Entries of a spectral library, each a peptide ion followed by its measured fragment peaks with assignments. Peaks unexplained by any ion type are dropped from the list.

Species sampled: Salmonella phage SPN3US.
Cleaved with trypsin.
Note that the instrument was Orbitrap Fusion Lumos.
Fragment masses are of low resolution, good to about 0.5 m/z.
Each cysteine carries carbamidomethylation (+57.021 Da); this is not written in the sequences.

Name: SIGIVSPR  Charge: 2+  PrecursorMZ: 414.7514
157.10 4 y1-H2O
173.12 99 a2
175.20 11 y1
183.19 4 b2-H2O
201.13 21 b2
240.20 3 b3-H2O
255.23 14 y2-NH3
258.15 12 b3
272.23 4 y2
359.22 8 y3
458.27 28 y4
459.22 3 y4+i
571.36 7 y5
628.36 100 y6
629.41 4 y6+i
Match probability: 98%

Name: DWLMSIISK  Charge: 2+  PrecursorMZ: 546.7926
129.24 13 y1-H2O
147.18 13 y1
159.26 10 Imm-W
217.20 9 y2-NH3
234.24 24 y2
274.16 100 a2
284.16 31 b2-H2O
302.15 73 b2
347.24 24 y3
415.15 10 b3
460.28 12 y4
530.29 5 y5-NH3
678.33 54 y6
791.41 60 y7
792.37 6 y7+i
Match probability: 99%

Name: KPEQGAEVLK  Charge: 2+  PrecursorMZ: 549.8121
129.06 58 y1-H2O
147.07 70 y1
209.23 7 b2-NH3
226.16 21 b2
242.23 8 y2-H2O
260.23 36 y2
337.17 11 b3-H2O
355.19 19 b3
359.27 11 y3
420.33 20 b8^2
476.92 23 b9^2 or y9-H2O^2
483.25 8 b4
485.82 100 y9^2
488.39 5 y4
541.10 81 p-H2O^2
594.23 5 b6-NH3
611.32 6 b6
616.34 15 y6
723.31 7 b7-NH3
726.44 5 y7-H2O
727.37 11 y7-NH3
740.31 40 b7
744.37 16 y7
821.50 6 b8-H2O
822.39 18 b8-NH3
839.39 47 b8
840.31 6 b8+i
873.43 25 y8
924.57 6 a9
935.46 7 b9-NH3
952.52 26 b9
970.49 69 y9
971.44 12 y9+i
Match probability: 99%

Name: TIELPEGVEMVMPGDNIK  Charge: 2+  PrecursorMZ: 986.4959
129.07 9 y1-H2O
147.21 10 y1
187.14 99 a2
197.13 10 b2-H2O
215.17 84 b2
243.16 8 y2-NH3
326.14 14 b3-H2O
344.14 67 b3
357.26 11 y3-NH3
374.25 12 y3
457.25 7 b4
471.24 12 y4-H2O
567.27 10 y10^2
625.31 13 y6-H2O
626.28 13 y6-NH3
627.27 7 y6-NH3+i
643.31 100 y6
644.30 47 y6+i
774.33 32 y7
873.41 13 y8
1133.41 7 y10
Match probability: 99%

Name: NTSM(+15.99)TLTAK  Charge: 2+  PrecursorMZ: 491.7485
129.11 50 y1-H2O
147.09 47 y1
188.15 76 a2
198.14 14 b2-H2O
216.12 60 b2
218.18 39 y2
319.25 53 y3
384.39 15 y7^2
432.21 25 y4 or b4-H2O
434.88 18 y8^2
482.93 63 p-H2O^2
515.32 15 y5-H2O
533.30 43 y5
680.40 44 y6
767.41 100 y7
768.29 13 y7+i
Match probability: 99%